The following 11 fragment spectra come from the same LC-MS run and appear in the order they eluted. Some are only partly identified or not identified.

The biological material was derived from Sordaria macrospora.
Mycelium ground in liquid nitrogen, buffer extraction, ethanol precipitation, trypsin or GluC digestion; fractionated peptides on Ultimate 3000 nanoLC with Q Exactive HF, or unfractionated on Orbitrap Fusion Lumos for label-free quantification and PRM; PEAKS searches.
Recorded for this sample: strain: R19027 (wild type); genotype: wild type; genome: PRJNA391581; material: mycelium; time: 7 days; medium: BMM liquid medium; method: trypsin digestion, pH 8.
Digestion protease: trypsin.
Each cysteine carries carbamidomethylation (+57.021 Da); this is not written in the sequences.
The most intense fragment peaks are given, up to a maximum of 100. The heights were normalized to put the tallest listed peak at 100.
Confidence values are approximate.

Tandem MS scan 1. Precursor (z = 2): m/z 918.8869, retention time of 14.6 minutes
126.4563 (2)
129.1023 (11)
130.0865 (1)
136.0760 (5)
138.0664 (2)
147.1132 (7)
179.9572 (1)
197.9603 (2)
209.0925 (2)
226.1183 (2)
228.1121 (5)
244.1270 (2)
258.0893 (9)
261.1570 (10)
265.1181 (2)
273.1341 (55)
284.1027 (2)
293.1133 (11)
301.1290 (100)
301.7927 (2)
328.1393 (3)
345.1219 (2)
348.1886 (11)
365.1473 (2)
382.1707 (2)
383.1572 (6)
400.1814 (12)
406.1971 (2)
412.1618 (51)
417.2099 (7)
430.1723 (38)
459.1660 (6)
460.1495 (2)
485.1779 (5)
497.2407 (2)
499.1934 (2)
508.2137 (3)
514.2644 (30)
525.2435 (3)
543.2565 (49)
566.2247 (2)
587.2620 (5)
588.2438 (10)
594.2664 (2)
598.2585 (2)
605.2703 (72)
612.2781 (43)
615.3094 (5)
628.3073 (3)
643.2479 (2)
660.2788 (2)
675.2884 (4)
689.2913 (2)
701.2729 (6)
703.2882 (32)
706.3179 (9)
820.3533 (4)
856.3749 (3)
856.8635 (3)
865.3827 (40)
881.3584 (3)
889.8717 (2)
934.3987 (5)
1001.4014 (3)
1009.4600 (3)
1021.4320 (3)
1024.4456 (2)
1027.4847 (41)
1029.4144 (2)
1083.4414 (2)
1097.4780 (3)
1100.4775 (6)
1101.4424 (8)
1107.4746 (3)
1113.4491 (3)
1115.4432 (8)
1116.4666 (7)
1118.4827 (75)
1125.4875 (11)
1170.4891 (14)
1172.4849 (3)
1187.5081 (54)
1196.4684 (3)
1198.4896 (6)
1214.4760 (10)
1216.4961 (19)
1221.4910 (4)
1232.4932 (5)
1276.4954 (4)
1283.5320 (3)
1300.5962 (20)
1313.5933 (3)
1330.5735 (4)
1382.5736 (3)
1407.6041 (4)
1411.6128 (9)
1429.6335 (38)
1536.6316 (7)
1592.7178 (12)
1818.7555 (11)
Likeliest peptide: no peptide assigned

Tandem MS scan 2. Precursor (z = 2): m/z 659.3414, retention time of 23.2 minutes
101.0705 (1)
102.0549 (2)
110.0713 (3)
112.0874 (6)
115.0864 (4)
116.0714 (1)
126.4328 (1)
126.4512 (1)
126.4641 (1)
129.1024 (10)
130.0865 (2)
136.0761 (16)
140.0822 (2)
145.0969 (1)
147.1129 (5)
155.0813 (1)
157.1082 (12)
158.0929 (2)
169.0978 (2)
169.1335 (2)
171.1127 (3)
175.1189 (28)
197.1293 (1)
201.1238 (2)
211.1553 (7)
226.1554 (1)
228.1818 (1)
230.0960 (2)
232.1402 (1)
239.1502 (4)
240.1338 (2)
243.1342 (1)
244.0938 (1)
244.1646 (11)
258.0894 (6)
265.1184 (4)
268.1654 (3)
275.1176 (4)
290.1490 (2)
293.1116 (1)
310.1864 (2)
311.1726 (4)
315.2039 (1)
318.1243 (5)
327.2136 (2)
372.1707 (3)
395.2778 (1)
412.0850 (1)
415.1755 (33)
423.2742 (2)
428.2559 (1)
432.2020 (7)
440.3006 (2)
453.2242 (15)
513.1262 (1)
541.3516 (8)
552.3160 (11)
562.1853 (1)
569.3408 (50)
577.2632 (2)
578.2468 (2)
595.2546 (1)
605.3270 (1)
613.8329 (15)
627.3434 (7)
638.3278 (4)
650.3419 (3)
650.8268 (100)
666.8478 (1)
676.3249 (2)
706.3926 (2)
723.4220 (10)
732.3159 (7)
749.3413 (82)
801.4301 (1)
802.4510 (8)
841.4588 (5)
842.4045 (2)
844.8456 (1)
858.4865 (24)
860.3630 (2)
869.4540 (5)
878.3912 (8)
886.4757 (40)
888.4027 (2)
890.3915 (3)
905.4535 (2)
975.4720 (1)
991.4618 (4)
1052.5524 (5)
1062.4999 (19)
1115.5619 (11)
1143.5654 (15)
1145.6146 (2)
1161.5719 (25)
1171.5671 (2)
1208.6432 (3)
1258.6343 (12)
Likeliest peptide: no peptide assigned

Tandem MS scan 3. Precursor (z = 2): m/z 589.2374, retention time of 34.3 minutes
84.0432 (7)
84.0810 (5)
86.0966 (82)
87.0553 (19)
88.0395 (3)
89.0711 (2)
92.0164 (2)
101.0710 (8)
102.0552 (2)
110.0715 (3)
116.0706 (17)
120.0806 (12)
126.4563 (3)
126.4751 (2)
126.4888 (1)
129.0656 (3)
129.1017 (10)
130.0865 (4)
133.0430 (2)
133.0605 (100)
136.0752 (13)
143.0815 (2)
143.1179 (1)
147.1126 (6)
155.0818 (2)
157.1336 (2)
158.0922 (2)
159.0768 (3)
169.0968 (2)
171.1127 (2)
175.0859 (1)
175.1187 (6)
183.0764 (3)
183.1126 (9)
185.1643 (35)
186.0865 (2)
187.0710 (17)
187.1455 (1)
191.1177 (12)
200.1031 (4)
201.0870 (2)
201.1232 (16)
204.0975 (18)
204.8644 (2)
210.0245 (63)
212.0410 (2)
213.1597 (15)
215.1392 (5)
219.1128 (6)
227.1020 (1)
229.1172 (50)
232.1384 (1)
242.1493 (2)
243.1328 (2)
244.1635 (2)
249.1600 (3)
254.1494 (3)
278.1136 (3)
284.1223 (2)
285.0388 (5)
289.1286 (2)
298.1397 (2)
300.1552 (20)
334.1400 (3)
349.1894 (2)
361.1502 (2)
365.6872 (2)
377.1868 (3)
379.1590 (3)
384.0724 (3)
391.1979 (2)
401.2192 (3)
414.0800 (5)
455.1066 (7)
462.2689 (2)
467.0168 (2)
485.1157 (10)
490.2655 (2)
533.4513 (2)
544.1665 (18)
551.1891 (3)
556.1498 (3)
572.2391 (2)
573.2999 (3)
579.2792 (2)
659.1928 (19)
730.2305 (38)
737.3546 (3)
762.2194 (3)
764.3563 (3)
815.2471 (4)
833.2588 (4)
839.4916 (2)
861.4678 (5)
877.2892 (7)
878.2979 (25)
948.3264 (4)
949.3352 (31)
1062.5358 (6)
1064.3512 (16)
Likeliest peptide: unassigned

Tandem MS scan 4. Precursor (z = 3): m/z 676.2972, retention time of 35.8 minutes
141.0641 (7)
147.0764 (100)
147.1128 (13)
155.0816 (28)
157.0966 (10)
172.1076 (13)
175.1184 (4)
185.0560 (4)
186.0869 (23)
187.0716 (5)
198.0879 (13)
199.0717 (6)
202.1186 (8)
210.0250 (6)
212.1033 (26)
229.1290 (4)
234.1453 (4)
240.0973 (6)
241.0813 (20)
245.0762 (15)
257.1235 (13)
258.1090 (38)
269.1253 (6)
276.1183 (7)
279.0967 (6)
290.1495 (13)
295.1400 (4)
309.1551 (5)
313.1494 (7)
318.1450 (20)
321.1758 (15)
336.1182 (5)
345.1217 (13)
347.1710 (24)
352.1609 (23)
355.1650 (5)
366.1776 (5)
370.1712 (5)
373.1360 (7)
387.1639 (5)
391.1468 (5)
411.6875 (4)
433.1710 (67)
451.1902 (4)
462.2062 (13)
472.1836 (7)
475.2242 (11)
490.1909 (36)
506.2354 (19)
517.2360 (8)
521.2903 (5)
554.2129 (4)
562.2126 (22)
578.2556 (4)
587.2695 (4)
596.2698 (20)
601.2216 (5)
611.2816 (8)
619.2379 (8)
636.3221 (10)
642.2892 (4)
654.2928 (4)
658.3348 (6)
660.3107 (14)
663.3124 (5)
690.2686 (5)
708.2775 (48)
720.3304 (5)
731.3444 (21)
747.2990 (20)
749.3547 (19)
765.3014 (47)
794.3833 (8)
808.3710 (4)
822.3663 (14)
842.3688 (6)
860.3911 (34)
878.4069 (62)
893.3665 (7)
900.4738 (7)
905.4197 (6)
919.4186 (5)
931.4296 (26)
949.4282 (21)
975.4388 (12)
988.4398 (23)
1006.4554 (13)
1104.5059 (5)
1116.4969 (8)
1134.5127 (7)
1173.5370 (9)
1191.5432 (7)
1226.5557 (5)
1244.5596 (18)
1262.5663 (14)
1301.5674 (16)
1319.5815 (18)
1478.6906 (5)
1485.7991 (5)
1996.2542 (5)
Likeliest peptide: not identified

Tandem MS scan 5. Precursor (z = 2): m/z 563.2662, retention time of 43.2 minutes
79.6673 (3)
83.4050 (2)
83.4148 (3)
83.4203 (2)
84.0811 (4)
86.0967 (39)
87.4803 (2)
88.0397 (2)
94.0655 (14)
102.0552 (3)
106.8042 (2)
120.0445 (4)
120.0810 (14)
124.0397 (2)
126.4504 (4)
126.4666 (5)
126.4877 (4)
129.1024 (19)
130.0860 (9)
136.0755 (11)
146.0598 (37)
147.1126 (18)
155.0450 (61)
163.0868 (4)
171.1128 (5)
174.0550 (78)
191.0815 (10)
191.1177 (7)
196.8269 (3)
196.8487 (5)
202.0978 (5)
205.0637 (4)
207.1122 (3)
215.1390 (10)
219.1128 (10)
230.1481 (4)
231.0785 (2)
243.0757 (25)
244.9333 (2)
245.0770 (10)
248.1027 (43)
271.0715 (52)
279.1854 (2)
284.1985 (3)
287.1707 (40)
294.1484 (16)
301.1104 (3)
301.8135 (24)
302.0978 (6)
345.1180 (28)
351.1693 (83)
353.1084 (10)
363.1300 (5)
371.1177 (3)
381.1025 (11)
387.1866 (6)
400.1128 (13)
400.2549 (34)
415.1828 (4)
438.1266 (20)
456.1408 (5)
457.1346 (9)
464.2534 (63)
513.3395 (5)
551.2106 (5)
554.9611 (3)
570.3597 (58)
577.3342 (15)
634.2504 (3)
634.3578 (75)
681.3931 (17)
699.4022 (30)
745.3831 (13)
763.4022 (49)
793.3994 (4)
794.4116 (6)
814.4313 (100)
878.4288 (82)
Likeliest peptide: no reliable match

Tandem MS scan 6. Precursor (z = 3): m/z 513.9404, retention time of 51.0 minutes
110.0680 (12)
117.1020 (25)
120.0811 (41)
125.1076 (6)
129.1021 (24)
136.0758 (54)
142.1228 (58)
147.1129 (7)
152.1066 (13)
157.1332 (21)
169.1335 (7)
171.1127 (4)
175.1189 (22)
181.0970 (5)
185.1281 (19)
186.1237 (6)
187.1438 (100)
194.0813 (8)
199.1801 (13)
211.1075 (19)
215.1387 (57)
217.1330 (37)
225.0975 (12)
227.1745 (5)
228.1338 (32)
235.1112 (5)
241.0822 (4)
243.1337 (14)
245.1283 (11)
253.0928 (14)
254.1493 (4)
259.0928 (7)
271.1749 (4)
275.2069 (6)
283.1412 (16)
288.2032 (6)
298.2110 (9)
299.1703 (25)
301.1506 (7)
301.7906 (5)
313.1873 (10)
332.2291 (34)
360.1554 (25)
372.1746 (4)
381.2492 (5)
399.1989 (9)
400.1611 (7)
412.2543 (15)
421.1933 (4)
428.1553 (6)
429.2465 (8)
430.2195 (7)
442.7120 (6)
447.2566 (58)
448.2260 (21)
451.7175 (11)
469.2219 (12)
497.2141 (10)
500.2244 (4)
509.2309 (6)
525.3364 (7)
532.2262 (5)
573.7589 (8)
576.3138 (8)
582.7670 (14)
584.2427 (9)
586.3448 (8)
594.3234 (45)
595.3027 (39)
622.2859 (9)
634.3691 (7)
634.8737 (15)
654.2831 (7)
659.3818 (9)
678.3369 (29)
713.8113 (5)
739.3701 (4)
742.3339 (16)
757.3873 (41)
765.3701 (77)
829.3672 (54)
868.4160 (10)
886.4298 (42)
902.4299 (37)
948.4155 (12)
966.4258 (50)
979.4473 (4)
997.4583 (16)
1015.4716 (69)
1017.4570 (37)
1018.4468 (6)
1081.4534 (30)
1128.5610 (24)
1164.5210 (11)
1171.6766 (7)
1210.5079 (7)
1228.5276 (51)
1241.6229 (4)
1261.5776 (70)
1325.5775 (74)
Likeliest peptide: unidentified
A peptide near this m/z would explain some peaks: ITPFDHSM(ox)FCLR (3+), giving y1 175.1189, b2 215.1387, y2 288.2032, y4 595.3027, y5 742.3339, y6 829.3672, y7 966.4258, y8 1081.4534, y9 1228.5276, y10 1325.5775

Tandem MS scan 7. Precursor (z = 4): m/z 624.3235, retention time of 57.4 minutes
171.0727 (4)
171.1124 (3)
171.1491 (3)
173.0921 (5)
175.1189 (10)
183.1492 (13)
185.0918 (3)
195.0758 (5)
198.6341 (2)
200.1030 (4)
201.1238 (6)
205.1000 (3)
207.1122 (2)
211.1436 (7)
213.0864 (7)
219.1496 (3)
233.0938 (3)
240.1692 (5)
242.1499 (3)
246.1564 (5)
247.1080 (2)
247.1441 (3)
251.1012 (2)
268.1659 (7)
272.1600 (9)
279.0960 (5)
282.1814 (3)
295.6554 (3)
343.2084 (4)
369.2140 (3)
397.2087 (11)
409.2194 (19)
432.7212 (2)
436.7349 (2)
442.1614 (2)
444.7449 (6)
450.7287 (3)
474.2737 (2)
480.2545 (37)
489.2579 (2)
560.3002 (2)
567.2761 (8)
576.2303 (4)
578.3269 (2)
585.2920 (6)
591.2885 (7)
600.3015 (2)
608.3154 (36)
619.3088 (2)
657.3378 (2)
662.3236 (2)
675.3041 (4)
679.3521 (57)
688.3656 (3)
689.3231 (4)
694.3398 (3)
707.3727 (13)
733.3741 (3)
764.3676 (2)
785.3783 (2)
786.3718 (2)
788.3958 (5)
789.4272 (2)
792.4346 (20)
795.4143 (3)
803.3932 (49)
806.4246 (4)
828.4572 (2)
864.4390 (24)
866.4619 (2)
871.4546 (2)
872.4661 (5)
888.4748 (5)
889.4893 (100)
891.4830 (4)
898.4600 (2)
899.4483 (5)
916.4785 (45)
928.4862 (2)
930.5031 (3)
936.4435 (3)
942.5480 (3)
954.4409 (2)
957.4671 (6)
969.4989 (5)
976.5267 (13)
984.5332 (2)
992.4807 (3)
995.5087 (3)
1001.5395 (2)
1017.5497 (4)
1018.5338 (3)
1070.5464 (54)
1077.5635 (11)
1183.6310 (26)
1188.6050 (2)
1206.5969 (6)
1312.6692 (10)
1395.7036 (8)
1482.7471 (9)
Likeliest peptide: no peptide assigned

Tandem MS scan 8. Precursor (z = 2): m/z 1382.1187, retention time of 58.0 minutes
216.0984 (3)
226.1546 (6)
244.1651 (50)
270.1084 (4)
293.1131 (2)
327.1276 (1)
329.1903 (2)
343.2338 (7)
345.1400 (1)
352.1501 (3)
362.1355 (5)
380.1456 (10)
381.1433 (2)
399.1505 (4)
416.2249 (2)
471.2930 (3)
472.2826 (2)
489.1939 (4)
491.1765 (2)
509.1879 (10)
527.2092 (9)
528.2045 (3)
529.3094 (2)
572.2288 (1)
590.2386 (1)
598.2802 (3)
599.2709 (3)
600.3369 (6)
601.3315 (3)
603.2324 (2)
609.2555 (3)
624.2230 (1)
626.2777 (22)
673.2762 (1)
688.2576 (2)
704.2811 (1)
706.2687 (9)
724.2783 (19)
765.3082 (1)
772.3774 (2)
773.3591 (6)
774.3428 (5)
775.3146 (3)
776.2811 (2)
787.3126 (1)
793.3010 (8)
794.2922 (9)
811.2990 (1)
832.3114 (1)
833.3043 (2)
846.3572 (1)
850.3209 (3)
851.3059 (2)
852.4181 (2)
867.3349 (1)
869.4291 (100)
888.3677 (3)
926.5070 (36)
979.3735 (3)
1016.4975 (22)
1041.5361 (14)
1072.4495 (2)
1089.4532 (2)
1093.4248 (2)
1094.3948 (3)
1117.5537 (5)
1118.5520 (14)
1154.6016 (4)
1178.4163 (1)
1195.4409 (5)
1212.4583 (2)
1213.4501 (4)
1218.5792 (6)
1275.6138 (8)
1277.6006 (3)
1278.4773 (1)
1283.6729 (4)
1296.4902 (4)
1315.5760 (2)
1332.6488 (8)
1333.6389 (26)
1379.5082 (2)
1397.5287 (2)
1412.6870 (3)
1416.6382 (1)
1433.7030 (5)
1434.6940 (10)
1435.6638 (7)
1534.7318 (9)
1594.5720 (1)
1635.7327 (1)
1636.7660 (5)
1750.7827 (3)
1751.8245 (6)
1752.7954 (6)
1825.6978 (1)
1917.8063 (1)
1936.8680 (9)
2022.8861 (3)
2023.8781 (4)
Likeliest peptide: no peptide assigned

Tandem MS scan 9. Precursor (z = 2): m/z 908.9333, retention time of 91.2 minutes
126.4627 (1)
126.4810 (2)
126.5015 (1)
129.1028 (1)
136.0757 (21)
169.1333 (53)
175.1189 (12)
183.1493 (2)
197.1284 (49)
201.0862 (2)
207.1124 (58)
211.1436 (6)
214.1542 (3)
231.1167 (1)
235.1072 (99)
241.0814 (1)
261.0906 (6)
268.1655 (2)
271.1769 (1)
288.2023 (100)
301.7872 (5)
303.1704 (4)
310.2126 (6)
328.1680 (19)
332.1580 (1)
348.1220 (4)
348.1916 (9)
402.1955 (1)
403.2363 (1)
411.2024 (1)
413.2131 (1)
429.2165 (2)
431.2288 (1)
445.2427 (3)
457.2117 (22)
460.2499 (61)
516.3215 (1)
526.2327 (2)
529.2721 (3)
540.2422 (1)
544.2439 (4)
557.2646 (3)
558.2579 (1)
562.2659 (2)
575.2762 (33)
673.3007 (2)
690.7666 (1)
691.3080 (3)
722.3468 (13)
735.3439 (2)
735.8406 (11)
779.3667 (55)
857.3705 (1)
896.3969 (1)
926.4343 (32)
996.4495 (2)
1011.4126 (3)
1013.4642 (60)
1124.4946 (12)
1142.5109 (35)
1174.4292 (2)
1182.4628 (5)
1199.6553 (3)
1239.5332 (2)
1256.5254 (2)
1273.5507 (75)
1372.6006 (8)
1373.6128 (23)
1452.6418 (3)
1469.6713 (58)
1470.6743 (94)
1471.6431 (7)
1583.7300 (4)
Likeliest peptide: no confident match

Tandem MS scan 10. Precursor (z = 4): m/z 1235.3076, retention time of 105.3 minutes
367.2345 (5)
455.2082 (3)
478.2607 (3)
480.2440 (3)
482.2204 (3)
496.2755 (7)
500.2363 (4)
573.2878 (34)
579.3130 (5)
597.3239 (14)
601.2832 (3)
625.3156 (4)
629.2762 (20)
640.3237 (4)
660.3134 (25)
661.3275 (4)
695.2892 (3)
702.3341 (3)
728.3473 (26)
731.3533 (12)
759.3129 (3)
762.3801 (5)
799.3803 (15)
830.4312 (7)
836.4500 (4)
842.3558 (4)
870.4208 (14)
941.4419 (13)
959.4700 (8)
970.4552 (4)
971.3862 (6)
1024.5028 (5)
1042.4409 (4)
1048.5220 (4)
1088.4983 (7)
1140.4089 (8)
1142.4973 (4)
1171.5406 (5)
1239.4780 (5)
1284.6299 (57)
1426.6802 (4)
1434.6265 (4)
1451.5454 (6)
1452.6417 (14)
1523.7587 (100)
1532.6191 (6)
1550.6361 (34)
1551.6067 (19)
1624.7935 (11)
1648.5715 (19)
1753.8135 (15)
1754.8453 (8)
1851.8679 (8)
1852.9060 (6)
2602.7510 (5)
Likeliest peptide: none found

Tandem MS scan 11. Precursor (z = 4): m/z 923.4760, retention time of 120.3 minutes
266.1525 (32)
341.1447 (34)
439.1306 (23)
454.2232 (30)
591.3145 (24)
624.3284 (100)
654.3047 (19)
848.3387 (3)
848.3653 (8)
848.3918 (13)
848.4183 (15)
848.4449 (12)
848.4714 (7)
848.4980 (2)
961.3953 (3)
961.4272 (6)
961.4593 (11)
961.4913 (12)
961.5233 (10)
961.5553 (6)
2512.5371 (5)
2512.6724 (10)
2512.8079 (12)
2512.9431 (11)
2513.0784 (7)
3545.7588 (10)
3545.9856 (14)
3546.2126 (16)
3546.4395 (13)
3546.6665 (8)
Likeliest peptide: TPAALCAYIASTANSGVITGIPSGTINKLAFNGNPSAA 60%
Peak identities:
848.3918 b8
961.4593 y10
961.4913 b9